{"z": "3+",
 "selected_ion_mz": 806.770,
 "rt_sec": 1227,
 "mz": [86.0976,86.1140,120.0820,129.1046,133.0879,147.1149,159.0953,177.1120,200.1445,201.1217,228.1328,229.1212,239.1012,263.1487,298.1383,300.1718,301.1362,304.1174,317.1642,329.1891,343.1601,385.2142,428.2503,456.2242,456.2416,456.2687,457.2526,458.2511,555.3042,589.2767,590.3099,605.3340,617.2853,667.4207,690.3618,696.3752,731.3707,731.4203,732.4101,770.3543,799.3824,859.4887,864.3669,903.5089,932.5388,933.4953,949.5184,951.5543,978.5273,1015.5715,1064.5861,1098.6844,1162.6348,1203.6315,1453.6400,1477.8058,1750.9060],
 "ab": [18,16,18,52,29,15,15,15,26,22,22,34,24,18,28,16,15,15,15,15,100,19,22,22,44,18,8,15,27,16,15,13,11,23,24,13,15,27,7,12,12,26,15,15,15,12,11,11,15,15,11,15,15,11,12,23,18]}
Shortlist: {"[+57.0215]-VADLVLWSPAFFGVKPNM[+15.9949]IIK": 0.40, "something unlisted": 0.60}
Annotated peaks:
  86.0976 imm L/I
  120.0820 imm F
  129.1046 a1
  147.1149 y1
  228.1328 b2
  343.1601 b3
  428.2503 a4
  456.2416 b4
  555.3042 b5
  731.4203 y6
  859.4887 y7
  1015.5715 y9
  1162.6348 y10
  1477.8058 y13
  1750.9060 y15

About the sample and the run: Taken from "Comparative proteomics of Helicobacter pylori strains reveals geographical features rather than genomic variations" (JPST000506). Recorded for this sample: organism: Helicobacter pylori. Protease used: trypsin.